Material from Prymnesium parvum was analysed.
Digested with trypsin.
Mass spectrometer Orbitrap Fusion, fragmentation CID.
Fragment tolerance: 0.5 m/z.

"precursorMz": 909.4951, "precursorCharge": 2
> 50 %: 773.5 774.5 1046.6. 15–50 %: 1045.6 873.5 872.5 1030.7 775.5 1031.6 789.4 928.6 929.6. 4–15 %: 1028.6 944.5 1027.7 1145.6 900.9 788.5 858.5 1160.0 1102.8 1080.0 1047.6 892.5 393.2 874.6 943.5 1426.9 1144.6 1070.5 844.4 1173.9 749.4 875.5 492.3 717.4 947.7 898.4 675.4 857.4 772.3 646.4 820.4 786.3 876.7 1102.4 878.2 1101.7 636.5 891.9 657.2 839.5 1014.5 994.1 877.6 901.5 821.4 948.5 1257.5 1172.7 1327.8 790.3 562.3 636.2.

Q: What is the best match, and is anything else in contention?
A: FAVASAVAASAVPALVM[Oxidation]AR
Est. probability: 99%

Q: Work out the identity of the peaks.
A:
  773.5 y_7
  1045.6 b_12
  872.5 y_8
  1030.7 y_10
  1031.6 y_10 iso1
  928.6 b_11-H2O
  788.5 b_9
  393.2 y_3
  943.5 y_9
  875.5 b_10
  492.3 y_4
  717.4 b_8
  857.4 b_10-H2O
  646.4 b_7
  1101.7 y_11
  636.5 y_13 2+
  1172.7 y_12

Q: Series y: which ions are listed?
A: y3, y4, y7, y8, y9, y10, y11, y12 and y13.

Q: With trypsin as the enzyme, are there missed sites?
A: Count: 0.

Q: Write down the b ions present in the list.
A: b7, b8, b9, b10 and b12.

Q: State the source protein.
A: Large ribosomal subunit protein uL4 C-terminal domain-containing protein (AB1Y20_014226, A0AB34IED7), residues 119 to 137.